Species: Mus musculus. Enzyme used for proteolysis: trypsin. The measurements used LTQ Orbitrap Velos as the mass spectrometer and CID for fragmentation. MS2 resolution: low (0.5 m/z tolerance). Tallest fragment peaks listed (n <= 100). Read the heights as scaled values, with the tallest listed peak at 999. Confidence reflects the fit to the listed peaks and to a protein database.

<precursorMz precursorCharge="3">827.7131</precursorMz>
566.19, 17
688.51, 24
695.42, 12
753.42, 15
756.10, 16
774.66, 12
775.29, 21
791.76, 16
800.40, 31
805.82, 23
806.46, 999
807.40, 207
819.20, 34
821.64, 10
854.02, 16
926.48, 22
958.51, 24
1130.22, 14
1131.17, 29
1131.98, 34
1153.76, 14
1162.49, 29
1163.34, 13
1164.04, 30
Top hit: [TMT6plex]-SC[Nethylmaleimide]TEGK[TMT6plex]GEYTM[Oxidation]EYC[Nethylmaleimide]R
Conf.: good
Not ruled out: none
Modifications: a TMT 6/10/11-plex tag on the N-terminus, N-ethylmaleimide on C2, a TMT 6/10/11-plex tag on K6, oxidation on M11 and N-ethylmaleimide on C14
Chemical formula: C99[13C]8H163N23[15N]2O36S3
Precursor error: +4.5 ppm
Cleavages seen: 3 of 14
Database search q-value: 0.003
Stretches of unproven order: S1-E4, G5-E8, Y9-E12, Y13-R15
Ions assigned:
b8^2	688.51
b12^2	958.51
b4	775.29